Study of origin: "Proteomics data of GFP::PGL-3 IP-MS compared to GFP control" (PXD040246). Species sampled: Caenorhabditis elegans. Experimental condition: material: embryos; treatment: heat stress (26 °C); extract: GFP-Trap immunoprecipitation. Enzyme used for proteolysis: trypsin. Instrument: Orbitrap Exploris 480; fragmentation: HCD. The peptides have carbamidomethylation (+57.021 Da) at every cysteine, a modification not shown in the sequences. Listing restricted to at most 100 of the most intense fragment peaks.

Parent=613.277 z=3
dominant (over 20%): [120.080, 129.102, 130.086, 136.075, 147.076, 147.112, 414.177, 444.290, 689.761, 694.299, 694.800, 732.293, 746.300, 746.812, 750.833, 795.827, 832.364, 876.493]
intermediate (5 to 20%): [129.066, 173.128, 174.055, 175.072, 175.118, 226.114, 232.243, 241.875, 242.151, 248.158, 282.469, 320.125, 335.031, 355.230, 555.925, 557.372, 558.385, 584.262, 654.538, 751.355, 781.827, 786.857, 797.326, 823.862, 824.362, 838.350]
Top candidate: SSYLGNLVCCEGIVTK and a calcium ion in place of two protons (+37.947 Da), position not fixed by the fragments - 0.25
Fragment ions: 129.10 = y1-H2O+; 130.09 = y1-NH3+; 136.08 = Y immonium; 147.08 = a2+; 147.11 = y1+; 175.07 = b2+; 248.16 = y2+; 320.13 = b3-H2O+; 584.26 = y15+++; 694.30 = y12++; 694.80 = y12++ isotope; 750.83 = y13++; 823.86 = y14-NH3++; 824.36 = y14-NH3++ isotope; 832.36 = y14++